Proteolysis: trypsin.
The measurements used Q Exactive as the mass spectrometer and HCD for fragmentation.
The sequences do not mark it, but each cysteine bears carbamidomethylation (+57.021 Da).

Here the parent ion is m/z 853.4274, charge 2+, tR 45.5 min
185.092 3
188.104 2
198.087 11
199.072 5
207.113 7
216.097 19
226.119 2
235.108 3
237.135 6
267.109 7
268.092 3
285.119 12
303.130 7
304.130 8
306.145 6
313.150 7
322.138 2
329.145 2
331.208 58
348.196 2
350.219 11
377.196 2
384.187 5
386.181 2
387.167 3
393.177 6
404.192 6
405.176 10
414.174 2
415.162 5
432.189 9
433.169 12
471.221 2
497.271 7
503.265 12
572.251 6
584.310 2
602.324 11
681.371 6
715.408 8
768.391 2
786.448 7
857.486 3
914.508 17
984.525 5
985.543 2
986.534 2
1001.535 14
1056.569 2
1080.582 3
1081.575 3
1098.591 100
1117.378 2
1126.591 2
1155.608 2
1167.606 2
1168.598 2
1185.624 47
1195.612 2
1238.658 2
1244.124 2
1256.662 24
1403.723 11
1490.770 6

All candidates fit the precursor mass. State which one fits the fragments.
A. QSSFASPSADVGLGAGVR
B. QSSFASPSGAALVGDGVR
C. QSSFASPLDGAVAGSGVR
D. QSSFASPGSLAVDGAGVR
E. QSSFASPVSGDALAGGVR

Candidate B: QSSFASPSGAALVGDGVR.

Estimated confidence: confident, 98%
Explained peaks: internal SP (185.092), a2 (188.104), b2-H2O (198.087), b2-NH3 (199.072), internal SF-CO (207.113), b2 (216.097), internal SF (235.108), b3-H2O (285.119), b3 (303.130), internal SSF-H2O (304.130), internal SFA (306.145), internal PSGA (313.150), internal SSF (322.138), internal SPSG (329.145), y3 (331.208), internal PSGAA (384.187), internal SSFA (393.177), b4-H2O (432.189), b4-NH3 (433.169), internal PSGAAL (497.271), y5 (503.265), y6-H2O (584.310), y6 (602.324), y7 (715.408), y8 (786.448), y9 (857.486), y10 (914.508), y11-NH3 (984.525), y11 (1001.535), y12-H2O (1080.582), y12-NH3 (1081.575), y12 (1098.591), y13-H2O (1167.606), y13-NH3 (1168.598), y13 (1185.624), y14-H2O (1238.658), y14 (1256.662), y15 (1403.723), y16 (1490.770)